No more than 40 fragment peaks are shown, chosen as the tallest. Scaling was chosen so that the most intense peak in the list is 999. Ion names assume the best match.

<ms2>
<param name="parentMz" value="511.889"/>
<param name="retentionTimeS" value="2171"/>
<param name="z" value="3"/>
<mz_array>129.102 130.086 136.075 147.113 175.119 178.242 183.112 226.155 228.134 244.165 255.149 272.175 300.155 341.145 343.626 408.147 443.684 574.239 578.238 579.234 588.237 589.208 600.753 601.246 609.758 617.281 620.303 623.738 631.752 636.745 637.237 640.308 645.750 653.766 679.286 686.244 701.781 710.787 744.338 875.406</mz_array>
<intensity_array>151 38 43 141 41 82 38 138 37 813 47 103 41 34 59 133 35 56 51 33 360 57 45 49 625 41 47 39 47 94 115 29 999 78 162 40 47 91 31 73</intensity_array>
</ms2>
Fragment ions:
y1-H2O: 129.102
y1-NH3: 130.086
y1: 147.113
y2-H2O: 226.155
b2: 228.134
y2: 244.165
y5: 620.303
y11 2+: 653.766
b6: 686.244
y12-H2O 2+: 701.781
y12 2+: 710.787
Proposed sequence: LNTFGDEVFNDPK with a calcium ion in place of two protons (+37.947 Da) (unlocalised)
Reliability: highly likely
Source protein: Laminin subunit gamma-1 (LAMC1, P11047) | Protein positions: 256-268

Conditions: The sample was sourced from Homo sapiens. Sample details: material: post mortem brain cortex. The proteins were cleaved with trypsin. Spectra from Orbitrap Fusion Lumos, fragmentation method HCD.